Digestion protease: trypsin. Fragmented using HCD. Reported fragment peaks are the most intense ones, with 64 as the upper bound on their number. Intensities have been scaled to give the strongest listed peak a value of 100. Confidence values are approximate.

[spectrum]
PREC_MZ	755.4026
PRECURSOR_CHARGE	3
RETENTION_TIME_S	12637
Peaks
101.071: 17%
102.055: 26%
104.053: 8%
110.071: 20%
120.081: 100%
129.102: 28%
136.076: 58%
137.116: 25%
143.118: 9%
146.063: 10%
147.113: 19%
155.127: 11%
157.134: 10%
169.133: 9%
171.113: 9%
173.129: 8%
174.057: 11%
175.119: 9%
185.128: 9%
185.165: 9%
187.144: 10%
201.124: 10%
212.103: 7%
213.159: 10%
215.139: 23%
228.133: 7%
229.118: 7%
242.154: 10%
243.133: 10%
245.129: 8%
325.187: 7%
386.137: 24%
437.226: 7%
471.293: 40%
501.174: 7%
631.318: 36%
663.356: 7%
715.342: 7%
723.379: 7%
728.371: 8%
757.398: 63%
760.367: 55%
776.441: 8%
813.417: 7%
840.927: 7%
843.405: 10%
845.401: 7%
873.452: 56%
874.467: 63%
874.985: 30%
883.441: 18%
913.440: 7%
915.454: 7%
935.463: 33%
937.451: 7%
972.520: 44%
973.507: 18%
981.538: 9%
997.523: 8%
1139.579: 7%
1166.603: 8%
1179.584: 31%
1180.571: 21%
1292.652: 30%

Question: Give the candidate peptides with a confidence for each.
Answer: [Acetyl]-METLYRVPFLVLEC[Carbamidomethyl]PNLK (99%)

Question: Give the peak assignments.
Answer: 120.081 = immonium F; 874.467 = y_14++; 136.076 = immonium Y; 873.452 = y_7; 760.367 = y_6; 972.520 = y_8; 471.293 = y_4; 631.318 = y_5; 935.463 = b_7; 1179.584 = b_9; 1292.652 = b_10; 129.102 = y_1-H2O; 102.055 = immonium E; 386.137 = b_3-H2O; 215.139 = int TL; 147.113 = y_1; 174.057 = b_1; 187.144 = int TL-CO; 213.159 = int LV; 146.063 = a_1; 243.133 = int LE; 185.165 = int LV-CO; 981.538 = y_16++; 104.053 = immonium M; 245.129 = int PF; 937.451 = b_15-NH3++; 212.103 = int PN; 228.133 = int NL; 325.187 = int PNL; 437.226 = y_7++; 501.174 = int EC[Carbamidomethyl]PN

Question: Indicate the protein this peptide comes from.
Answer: Oligosaccharyltransferase complex subunit OSTC (OSTC, Q9NRP0), residues 1 to 18.

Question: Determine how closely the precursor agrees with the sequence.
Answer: Using the theoretical m/z of 755.3988, one obtains an error of +5.1 ppm.